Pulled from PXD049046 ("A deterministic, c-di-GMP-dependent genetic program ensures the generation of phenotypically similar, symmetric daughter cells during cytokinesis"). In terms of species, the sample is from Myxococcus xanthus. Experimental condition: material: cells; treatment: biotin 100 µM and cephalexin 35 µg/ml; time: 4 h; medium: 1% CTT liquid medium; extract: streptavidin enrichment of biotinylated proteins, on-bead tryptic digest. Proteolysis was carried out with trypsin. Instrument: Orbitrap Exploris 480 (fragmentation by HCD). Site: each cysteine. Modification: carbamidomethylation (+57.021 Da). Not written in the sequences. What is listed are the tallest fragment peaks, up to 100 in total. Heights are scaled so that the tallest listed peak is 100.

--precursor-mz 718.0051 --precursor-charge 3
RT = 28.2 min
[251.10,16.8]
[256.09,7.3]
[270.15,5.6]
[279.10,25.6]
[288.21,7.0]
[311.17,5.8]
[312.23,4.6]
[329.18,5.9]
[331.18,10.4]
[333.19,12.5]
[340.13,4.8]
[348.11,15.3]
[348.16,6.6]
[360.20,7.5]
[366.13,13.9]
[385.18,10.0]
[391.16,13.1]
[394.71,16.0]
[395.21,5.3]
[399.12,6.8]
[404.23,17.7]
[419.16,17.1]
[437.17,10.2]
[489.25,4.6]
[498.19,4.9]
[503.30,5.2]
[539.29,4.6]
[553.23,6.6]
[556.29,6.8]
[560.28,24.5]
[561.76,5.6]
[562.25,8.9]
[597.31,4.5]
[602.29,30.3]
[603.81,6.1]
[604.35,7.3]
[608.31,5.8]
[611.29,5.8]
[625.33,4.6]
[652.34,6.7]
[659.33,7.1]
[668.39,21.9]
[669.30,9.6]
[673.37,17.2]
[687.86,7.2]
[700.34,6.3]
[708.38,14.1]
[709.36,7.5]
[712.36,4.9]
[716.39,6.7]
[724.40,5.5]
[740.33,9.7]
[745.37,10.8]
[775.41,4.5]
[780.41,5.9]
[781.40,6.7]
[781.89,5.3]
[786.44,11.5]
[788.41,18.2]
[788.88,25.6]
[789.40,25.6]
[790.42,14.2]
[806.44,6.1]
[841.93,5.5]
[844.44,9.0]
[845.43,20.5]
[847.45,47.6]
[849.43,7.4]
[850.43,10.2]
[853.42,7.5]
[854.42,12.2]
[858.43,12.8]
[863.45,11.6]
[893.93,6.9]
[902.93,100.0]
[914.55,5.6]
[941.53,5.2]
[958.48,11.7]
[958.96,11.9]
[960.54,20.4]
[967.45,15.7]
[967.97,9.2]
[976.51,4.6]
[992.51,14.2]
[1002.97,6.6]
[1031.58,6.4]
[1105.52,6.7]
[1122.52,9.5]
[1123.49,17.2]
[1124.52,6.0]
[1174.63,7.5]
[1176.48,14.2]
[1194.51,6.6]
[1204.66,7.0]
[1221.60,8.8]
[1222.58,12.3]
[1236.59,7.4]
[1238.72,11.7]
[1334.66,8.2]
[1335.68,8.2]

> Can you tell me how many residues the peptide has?
Length: 19 residues.

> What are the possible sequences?
FAEPMSDAEMEKLLAEQGR, near certain, 99%

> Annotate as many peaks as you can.
y3 360.20, y4 489.25, y5 560.28, y16(3+) 602.29, y11(2+) 652.34, y6 673.37, y12(2+) 687.86, b13(2+) 740.33, y13(2+) 745.37, y7 786.44, y14(2+) 788.88, y15(2+) 854.42, y16-18(2+) 893.93, y16(2+) 902.93, y8 914.55, y17(2+) 967.45, y18(2+) 1002.97, y10 1174.63
Probable co-eluting peptide: YDSAPATDGSGTALGWTVAWK, charge 3, m/z 718.68; its peaks: b2 279.10, y2 333.19, b3 366.13, y3 404.23, b4 437.17, y4 503.30, y5 604.35, y7 847.45